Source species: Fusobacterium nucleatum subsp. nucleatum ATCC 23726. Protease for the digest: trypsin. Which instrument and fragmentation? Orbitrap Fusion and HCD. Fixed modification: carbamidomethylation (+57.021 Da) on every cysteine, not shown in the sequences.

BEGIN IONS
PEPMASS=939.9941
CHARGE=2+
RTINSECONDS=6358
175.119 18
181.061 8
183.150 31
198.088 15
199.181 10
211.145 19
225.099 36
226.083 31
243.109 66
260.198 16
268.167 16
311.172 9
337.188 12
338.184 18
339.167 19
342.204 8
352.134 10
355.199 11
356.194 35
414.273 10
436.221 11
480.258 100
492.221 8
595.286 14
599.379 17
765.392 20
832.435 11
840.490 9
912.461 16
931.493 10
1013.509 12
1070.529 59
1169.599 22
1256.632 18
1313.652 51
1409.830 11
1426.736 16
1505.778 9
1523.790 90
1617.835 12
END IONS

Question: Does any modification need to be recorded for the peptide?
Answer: No, none to report.

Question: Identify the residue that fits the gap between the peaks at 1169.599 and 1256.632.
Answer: Subtraction gives 87.033, which matches the residue mass of serine (S) (87.032).

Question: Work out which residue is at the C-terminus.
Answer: The residue is arginine (R).

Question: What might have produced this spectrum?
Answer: QNLPLGSVGTFGIDGTFR
Chance of being right: 0.99

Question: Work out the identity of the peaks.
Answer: 175.12 = y1 | 480.26 = y4 | 595.29 = y5 | 765.39 = y7 | 912.46 = y8 | 1013.51 = y9 | 1070.53 = y10 | 1169.60 = y11 | 1256.63 = y12 | 1313.65 = y13 | 1426.74 = y14 | 1523.79 = y15 | 243.11 = b2 | 356.19 = b3 | 1505.78 = y15-H2O | 225.10 = b2-H2O | 226.08 = b2-NH3 | 338.18 = b3-H2O | 339.17 = b3-NH3 | 436.22 = b4-NH3 | 183.15 = LP-CO internal | 211.15 = LP internal | 268.17 = PLG internal | 355.20 = PLGS internal

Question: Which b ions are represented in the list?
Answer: b2 and b3.